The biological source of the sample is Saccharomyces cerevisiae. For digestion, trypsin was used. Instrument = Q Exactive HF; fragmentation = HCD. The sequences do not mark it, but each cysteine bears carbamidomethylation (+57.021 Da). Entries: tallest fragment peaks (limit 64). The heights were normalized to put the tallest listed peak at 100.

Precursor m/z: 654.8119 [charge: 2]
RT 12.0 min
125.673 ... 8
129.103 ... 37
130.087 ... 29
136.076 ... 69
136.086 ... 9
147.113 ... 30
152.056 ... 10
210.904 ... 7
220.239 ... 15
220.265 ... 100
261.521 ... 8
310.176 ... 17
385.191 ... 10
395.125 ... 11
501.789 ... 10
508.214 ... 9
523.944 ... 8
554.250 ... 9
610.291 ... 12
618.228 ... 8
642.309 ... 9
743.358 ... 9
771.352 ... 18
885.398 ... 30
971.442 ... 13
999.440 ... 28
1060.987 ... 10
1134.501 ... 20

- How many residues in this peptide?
  10 residues.

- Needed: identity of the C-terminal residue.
  K = lysine.

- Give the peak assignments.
  129.103 = y1-H2O, 130.087 = y1-NH3, 136.076 = immonium Y, 147.113 = y1, 310.176 = y2, 385.191 = b3, 554.250 = b4-NH3, 642.309 = b5, 743.358 = a6, 771.352 = b6, 885.398 = b7, 971.442 = a8, 999.440 = b8

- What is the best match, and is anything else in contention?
  1) NNRWAENNYK: 90%

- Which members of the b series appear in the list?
  b3, b5, b6, b7 and b8.